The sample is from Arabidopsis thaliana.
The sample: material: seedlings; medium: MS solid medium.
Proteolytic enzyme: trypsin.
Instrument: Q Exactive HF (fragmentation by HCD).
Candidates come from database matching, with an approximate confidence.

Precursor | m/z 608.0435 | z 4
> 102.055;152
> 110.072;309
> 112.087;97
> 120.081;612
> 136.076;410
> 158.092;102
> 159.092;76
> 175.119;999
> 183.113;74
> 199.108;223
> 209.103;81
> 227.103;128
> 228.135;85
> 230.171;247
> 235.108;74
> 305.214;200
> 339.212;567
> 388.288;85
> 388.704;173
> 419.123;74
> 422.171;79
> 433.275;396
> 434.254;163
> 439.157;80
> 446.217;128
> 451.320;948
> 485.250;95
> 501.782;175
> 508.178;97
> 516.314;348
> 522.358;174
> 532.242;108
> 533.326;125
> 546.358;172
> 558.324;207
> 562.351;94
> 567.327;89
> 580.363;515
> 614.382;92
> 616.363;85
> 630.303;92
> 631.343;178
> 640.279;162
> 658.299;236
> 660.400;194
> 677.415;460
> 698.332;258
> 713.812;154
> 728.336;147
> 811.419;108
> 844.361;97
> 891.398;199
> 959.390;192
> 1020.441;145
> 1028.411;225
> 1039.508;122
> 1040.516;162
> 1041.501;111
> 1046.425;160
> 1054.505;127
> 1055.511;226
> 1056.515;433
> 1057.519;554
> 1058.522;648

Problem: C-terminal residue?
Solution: Arginine, R.

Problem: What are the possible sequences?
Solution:
  (tmtpro)-QLNLDDFSEGDDSAESARR 0.99

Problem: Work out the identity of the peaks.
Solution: 102.055 Imm-E, 112.087 Imm-R-NH3, 120.081 Imm-F, 158.092 y1-NH3+, 175.119 y1+, 305.214 tag ion, 388.704 y7++, 433.275 b1+, 446.217 y8++, 532.242 y10++, 546.358 b2+, 640.279 y12++, 660.400 b3+, 713.812 y13++

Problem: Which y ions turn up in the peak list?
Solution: y1, y7, y8, y10, y12 and y13.